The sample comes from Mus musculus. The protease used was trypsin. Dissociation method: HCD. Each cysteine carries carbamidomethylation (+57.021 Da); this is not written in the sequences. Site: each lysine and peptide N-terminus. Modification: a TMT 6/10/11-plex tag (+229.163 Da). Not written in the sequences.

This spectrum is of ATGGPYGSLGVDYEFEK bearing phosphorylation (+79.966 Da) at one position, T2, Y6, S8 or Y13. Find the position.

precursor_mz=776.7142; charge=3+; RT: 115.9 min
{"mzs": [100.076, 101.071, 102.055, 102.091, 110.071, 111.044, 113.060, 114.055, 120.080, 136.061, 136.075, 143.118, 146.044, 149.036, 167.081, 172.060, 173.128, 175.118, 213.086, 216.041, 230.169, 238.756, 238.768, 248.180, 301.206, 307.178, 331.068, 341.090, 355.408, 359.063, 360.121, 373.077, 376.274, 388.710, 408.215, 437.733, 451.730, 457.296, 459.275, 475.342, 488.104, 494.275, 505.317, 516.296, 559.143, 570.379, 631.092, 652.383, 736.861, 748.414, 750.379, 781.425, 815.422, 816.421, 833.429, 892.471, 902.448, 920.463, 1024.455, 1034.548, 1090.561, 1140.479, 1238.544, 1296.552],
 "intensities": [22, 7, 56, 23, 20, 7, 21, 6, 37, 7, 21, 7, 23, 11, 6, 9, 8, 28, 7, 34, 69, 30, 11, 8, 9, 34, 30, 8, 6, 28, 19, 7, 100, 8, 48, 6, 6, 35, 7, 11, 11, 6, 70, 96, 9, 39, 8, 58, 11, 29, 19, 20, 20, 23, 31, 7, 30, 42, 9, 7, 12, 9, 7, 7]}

Modification at Y13 explains b8+ at 920.463, y5+ at 1024.455 and b10+ at 1090.561; modification at S8 does not. The evidence from b7+ at 833.429, b8+ at 920.463 and b10+ at 1090.561 fits Y13 and not Y6. On the basis of b4+ at 516.296, b7+ at 833.429 and b8+ at 920.463, the site that fits is Y13, not T2. The peptide is ATGGPYGSLGVDY[Phospho]EFEK; the site is Y13.

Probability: 90%
Peak annotations: 102.055 is Imm-E, 120.080 is Imm-F, 136.075 is Imm-Y, 216.041 is Imm-Y(ph), 230.169 is whole tag, 301.206 is b1+, 376.274 is y1+, 459.275 is b3+, 488.104 is internal DY[Phospho]E, 505.317 is y2+, 516.296 is b4+, 652.383 is y3+, 781.425 is y4+, 815.422 is b7-H2O+, 833.429 is b7+, 892.471 is a8+, 902.448 is b8-H2O+, 920.463 is b8+, 1024.455 is y5+, 1090.561 is b10+, 1238.544 is y7+